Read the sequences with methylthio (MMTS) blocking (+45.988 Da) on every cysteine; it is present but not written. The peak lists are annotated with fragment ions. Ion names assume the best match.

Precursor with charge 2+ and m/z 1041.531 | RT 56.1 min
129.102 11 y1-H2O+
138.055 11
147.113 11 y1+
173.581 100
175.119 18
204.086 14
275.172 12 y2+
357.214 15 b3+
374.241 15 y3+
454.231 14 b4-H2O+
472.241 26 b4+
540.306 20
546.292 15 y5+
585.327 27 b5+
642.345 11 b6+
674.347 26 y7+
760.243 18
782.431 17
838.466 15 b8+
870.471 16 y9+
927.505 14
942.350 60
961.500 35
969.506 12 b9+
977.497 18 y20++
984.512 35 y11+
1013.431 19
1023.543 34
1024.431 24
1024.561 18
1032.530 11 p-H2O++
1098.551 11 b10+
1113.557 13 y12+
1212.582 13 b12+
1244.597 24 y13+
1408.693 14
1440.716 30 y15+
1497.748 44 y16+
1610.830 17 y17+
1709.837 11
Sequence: KDIDLGPVMEGGPVGAGDVQK [0.99]
Chemical formula: C89H148N24O31S
Calculated mass: 2081.0463 Da
Cleavages seen: 14 of 20
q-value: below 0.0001
Taxon: Mus musculus

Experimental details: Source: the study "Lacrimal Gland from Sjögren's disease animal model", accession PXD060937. Sample from Mus musculus. The sample: material: lacrimal gland; strain: NOR/LtJ (NOD-derived); health: Sjögren's disease model (dry eye); time: 38 weeks of age; extract: urea lysate, S-Trap tryptic digest. Digest: trypsin. Peptides were fragmented with HCD and the spectra were recorded on Orbitrap Fusion ETD.